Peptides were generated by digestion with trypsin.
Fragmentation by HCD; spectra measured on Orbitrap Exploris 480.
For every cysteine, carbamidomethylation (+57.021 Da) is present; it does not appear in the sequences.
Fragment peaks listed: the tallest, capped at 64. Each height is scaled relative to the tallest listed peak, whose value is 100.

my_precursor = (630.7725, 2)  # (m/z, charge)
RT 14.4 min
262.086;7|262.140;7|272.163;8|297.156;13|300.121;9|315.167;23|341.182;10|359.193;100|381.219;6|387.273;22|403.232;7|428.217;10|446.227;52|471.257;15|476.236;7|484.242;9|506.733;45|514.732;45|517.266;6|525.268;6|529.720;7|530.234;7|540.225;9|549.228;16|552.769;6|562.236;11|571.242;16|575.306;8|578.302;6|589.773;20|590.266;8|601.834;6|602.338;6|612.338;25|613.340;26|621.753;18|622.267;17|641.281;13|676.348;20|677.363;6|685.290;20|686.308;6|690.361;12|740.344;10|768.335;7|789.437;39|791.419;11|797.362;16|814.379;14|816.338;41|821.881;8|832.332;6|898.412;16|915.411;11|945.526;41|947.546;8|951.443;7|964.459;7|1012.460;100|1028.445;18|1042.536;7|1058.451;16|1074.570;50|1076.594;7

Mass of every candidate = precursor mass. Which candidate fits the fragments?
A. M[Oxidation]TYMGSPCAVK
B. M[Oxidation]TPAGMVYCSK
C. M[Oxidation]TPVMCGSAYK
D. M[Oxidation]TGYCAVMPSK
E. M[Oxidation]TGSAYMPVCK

C; M[Oxidation]TPVMCGSAYK. How many b and y ions does each candidate match? 2 for A, 3 for B, 7 for C, 2 for D and 3 for E.

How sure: 98%
Labelled peaks:
y3 381.219
y5 525.268
y6 685.290
y7 816.338
y8 915.411
y9 1012.460
y9++ 506.733
precursor-NH3++ 622.267